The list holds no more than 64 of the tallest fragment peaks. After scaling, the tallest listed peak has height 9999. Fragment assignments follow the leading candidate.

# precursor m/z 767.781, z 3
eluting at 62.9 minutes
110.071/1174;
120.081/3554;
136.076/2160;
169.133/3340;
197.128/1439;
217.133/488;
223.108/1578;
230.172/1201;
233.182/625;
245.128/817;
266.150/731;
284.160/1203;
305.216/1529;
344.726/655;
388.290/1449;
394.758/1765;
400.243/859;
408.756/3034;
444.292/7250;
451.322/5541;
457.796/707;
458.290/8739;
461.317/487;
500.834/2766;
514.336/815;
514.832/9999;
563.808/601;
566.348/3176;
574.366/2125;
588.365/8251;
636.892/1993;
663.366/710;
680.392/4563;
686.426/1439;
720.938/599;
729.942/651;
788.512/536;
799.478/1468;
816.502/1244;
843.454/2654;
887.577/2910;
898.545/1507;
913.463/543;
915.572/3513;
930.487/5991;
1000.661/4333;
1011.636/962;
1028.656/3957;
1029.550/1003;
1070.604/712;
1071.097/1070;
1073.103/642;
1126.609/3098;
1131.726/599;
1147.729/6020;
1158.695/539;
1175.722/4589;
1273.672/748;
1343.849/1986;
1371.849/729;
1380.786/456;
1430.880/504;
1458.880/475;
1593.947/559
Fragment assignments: y1 451.322; y2 566.348; y3 680.392; y4 843.454; y5 930.487; y6 1029.550; y7 1126.609; y7^2+ 563.808; y8 1273.672; b1 461.317; b3^2+ 344.726; b4 816.502; b4^2+ 408.756; b5 915.572; b5^2+ 458.290; b6 1028.656; b6^2+ 514.832; b7 1175.722; b7^2+ 588.365; b8^2+ 636.892; b9 1371.849; b9^2+ 686.426; b10 1458.880; b10^2+ 729.942; y3-17 663.366; y5-17 913.463; b4-17 799.478; b4-17^2+ 400.243; b5-17 898.545; b6-17 1011.636; b7-17 1158.695; b10-18^2+ 720.938; a4 788.512; a5 887.577; a6 1000.661; a7 1147.729; a9 1343.849; a10 1430.880; PV-28 internal 169.133; PV internal 197.128; FP-28 internal 217.133; FP internal 245.128; PVS-18 internal 266.150; PVS internal 284.160; imm F 120.081; imm Y 136.076; intact tag 305.216
Proposed peptides:
1. (+304.21)-RLNQVIFPVSYNDK(+304.21), 99%
Modified residues: a TMTpro tag on the N-terminus and a TMTpro tag on K14
Calculated monoisotopic mass: 2300.3138 Da
Explained intensity: 82%
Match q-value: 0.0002
Protein match: N-alpha-acetyltransferase 50 (NAA50, Q9GZZ1)
Observed mass: 2300.321 Da
Residues the ladder does not order: L2-N3

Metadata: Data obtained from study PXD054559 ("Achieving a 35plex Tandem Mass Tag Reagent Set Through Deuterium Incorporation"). Sample source (organism): Homo sapiens. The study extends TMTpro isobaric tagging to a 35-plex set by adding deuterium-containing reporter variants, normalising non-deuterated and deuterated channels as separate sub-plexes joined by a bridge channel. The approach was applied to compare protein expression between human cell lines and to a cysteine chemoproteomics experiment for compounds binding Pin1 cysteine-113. Sample conditions: material: cells. Enzyme used for proteolysis: trypsin. MS2 fragmentation method: HCD.